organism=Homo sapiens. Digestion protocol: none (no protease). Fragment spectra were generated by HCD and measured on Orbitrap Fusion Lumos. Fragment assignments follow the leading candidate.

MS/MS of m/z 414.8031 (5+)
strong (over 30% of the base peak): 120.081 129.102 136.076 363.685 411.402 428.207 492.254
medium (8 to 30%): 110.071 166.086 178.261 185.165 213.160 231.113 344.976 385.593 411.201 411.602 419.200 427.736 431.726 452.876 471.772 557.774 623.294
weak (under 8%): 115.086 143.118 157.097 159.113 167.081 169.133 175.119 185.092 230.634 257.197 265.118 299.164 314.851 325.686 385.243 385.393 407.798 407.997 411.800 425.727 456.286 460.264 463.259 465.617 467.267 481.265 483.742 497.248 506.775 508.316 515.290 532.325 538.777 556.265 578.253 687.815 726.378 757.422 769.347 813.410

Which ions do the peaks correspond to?
| m/z | ion |
|---|---|
| 460.264 | y(3) |
| 230.634 | y(3)^2 |
| 363.685 | y(5)^2 |
| 428.207 | y(6)^2 |
| 492.254 | y(7)^2 |
| 557.774 | y(8)^2 |
| 623.294 | y(9)^2 |
| 687.815 | y(10)^2 |
| 769.347 | y(11)^2 |
| 419.200 | y(6)-H2O^2 |
| 483.742 | y(7)-NH3^2 |
| 411.201 | precursor-H2O^5 |
| 411.402 | precursor-NH3^5 |
| 257.197 | int. KK |
| 110.071 | immonium H |
| 120.081 | immonium F |
| 136.076 | immonium Y |
| 411.602 | precursor-NH3^5+i |
| 411.800 | precursor-NH3^5+2i |

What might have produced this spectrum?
{"EFKKYEMMKEHERRE": 0.99}

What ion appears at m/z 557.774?
The peak at m/z 557.774 is the ion y(8)^2, which here means the last 8 residues (MKEHERRE), charge 2+.

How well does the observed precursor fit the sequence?
m/z calculated: 414.8037. Resulting error: -1.5 ppm.

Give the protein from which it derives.
Nucleobindin-2 (NUCB2, P80303), residues 176 to 190.